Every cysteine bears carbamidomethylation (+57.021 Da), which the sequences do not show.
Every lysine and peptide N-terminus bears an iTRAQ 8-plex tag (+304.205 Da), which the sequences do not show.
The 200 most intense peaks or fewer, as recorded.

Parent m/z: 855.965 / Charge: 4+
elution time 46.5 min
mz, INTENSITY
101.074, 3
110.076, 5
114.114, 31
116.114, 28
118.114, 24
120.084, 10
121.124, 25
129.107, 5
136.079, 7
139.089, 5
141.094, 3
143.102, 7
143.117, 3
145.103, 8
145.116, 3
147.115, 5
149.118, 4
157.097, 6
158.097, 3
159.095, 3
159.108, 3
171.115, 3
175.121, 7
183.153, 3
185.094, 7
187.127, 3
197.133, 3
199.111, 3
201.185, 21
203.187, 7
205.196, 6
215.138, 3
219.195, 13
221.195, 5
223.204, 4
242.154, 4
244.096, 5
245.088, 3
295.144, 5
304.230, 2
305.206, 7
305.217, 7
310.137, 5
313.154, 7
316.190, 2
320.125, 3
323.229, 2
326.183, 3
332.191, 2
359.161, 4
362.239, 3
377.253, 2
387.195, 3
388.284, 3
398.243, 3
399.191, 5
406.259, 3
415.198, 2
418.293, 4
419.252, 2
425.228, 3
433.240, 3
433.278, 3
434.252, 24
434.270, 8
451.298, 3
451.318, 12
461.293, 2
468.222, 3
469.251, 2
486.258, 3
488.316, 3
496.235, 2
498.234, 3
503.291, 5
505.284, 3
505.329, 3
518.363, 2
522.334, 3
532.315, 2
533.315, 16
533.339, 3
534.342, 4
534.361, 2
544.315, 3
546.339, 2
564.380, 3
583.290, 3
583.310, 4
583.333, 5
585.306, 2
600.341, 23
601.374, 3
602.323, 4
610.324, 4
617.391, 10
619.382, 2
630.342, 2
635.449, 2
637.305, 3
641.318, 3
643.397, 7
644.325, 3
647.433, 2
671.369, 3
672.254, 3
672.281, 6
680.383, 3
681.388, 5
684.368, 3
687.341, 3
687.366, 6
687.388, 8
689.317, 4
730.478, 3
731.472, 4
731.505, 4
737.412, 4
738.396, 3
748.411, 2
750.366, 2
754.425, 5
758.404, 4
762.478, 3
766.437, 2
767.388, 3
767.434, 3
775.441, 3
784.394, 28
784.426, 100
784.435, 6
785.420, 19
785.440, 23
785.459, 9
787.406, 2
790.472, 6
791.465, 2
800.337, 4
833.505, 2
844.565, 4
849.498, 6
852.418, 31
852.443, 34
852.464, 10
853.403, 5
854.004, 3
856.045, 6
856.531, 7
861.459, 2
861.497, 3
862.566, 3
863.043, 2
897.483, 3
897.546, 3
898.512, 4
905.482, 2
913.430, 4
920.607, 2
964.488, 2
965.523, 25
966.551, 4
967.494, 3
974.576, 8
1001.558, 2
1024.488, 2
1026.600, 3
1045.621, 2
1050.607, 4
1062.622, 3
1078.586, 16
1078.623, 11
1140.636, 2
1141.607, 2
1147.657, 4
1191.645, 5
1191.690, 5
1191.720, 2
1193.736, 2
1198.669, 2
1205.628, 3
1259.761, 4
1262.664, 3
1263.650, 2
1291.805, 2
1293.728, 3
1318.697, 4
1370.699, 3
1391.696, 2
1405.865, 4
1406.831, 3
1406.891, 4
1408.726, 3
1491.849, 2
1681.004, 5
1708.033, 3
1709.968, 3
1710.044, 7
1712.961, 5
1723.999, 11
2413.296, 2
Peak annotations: 175.121 y1, 503.291 y4, 600.341 y5, 687.388 y6, 784.435 y7, 434.252 b1, 533.315 b2, 680.383 b3, 737.412 b4, 852.443 b5, 965.523 b6, 1078.623 b7, 1191.690 b8, 1026.600 b13²⁺, 1198.669 b17²⁺, 486.258 y4-NH3, 583.310 y5-NH3, 767.388 y7-NH3, 641.318 y12-NH3²⁺, 1708.033 b10-NH3, 854.004 b10-H2O²⁺, 406.259 a1, 505.329 a2, 1050.607 a7, 320.125 internal FGD, 114.114 reporter ion, 116.114 reporter ion, 118.114 reporter ion
Top hit: EVFGDLLLTKPTEASADQLPSPSQLR
Probability correct: 0.90
Monoisotopic mass: 3419.8762 Da
Explained intensity: 24%
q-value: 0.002
Organism: Felis catus
Observed mass: 3419.831 Da
Residues whose order the peaks leave open: T9-E13, A14-D17, Q18-L19, S23-L25

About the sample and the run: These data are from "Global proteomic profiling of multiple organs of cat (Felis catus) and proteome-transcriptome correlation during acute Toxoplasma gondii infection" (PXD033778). The sample originates from Felis catus. The sample: time: 7 days post-infection. Enzyme used for proteolysis: trypsin. Instrument used: TripleTOF 5600.